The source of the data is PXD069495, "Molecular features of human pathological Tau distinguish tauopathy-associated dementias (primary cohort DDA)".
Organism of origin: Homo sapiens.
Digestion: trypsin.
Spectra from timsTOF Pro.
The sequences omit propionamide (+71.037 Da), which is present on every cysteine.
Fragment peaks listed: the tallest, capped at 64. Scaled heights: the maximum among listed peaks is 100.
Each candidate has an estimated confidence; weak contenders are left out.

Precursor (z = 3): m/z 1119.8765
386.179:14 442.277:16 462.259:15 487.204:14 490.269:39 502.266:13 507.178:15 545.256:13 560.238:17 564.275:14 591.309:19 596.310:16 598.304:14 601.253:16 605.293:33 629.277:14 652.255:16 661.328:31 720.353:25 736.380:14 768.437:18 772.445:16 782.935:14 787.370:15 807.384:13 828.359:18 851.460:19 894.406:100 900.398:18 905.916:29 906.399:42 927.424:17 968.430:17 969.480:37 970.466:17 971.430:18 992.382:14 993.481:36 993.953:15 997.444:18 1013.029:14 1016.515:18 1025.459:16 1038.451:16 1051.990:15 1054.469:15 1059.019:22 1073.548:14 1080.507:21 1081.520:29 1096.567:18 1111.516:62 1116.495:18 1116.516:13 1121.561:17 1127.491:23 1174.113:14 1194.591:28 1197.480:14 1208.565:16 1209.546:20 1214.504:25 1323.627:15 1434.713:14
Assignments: y4 at 490.269 | y5 +T at 591.309 | y6 +E at 720.353 | y7 +C at 894.406 | y8 +V at 993.481 | y9 +S at 1080.507 | y10 +Q at 1208.565 | y11(2+) +I at 661.328 | y12 +L at 1434.713 | b6 at 601.253 | b9 +GEI at 900.398 | b10 +A at 971.430 | b12 +EN at 1214.504 | b12-NH3 at 1197.480
Top candidate: GEAVDEGEIAENLPEQEILIQSVCETM(ox)VPK
Conf.: strong
Chemical formula: C142H233N35O54S2 | Backbone bonds with an ion: 13 of 29 | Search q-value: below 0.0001 | Taxon: Homo sapiens | Observed mass: 3356.608 Da